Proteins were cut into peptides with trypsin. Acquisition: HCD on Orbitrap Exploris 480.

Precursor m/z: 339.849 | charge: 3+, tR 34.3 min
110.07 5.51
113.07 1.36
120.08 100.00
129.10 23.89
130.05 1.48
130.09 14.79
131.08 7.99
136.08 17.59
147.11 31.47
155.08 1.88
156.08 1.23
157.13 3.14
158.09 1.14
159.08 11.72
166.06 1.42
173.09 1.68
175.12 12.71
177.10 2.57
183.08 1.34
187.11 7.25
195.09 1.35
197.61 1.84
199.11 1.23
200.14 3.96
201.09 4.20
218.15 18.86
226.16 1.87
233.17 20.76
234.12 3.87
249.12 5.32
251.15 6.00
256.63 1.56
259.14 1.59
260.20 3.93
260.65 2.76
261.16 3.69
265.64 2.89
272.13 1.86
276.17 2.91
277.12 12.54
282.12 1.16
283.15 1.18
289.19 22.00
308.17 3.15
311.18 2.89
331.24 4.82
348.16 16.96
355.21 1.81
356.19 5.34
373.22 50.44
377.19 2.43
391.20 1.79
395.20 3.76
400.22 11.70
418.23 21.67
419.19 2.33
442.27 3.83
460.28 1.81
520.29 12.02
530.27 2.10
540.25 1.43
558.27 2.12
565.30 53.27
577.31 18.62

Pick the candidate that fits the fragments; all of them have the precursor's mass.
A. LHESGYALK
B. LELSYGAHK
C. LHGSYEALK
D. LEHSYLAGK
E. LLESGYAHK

Answer: C (LHGSYEALK). b and y ion matches: 5 for A, 2 for B, 8 for C, 2 for D and 2 for E.

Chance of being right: 99%
Peak annotations:
110.07	immonium H
129.10	y1-H2O
130.09	y1-NH3
136.08	immonium Y
147.11	y1
251.15	b2
260.20	y2
308.17	b3
331.24	y3
377.19	b4-H2O
395.20	b4
442.27	y4-H2O
460.28	y4
530.27	a5
558.27	b5